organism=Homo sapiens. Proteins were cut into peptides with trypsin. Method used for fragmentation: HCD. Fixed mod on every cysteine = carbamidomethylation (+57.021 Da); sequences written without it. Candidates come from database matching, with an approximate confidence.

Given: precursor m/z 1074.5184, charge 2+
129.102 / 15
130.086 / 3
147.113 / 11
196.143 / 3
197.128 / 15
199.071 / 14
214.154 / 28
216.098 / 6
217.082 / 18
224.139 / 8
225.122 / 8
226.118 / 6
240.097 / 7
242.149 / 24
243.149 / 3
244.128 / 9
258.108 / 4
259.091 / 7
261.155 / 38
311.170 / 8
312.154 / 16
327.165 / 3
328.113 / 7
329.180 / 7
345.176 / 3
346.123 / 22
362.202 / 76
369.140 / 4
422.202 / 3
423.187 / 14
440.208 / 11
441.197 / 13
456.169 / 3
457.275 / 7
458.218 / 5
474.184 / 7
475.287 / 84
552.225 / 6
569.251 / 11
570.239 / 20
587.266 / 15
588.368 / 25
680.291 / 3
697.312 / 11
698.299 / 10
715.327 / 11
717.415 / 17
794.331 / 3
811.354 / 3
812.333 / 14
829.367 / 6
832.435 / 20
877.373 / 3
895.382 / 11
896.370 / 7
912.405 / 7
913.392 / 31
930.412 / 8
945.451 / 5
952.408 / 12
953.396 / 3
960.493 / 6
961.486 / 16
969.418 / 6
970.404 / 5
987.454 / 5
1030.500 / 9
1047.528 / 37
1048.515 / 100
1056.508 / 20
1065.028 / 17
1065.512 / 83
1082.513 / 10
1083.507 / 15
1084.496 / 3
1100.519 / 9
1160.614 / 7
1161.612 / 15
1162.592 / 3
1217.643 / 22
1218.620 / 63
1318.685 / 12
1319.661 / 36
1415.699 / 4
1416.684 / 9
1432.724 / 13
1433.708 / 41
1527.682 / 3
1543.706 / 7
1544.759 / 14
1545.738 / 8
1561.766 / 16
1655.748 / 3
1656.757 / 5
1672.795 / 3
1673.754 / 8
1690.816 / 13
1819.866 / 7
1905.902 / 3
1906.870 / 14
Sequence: QLSEEQNTGISQ(+0.98)DEILTNK, 99%
PTMs: deamidation on Q12; Elemental formula: C88H146N24O38; Monoisotopic mass: 2147.0230 Da; Precursor mass error: -0.3 ppm; Bonds covered: 17 of 18; Observed mass: 2147.022 Da; Order not shown by the fragments: Q1-L2
Fragment assignments: 129.102 is y1-H2O | 130.086 is y1-NH3 | 147.113 is y1 | 199.071 is internal SE-H2O | 214.154 is a2 | 216.098 is internal NT | 217.082 is internal SE | 224.139 is b2-H2O | 225.122 is b2-NH3 | 240.097 is internal EQ-H2O | 242.149 is b2 | 244.128 is y2-NH3 | 258.108 is internal EQ | 259.091 is internal EE | 261.155 is y2 | 311.170 is b3-H2O | 312.154 is b3-NH3 | 328.113 is internal SEE-H2O | 329.180 is b3 | 345.176 is y3-NH3 | 346.123 is internal SEE | 362.202 is y3 | 440.208 is b4-H2O | 441.197 is b4-NH3 | 457.275 is y4-H2O | 458.218 is b4 | 474.184 is internal SEEQ | 475.287 is y4 | 569.251 is b5-H2O | 570.239 is b5-NH3 | 587.266 is b5 | 588.368 is y5 | 697.312 is b6-H2O | 698.299 is b6-NH3 | 715.327 is b6 | 717.415 is y6 | 811.354 is b7-H2O | 812.333 is b7-NH3 | 829.367 is b7 | 832.435 is y7 | 912.405 is b8-H2O | 913.392 is b8-NH3 | 930.412 is b8 | 945.451 is y17-NH3^2+ | 961.486 is y8 | 969.418 is b9-H2O | 970.404 is b9-NH3 | 987.454 is b9 | 1030.500 is y9-H2O | 1048.515 is y9 | 1065.512 is precursor-H2O^2+ | 1082.513 is b10-H2O | 1083.507 is b10-NH3 | 1100.519 is b10 | 1161.612 is y10 | 1218.620 is y11 | 1319.661 is y12 | 1415.699 is y13-H2O | 1416.684 is y13-NH3 | 1433.708 is y13 | 1544.759 is y14-NH3 | 1561.766 is y14 | 1655.748 is b15-H2O | 1656.757 is b15-H2O M+1 | 1672.795 is y15-H2O | 1673.754 is b15 | 1690.816 is y15 | 1819.866 is y16 | 1906.870 is y17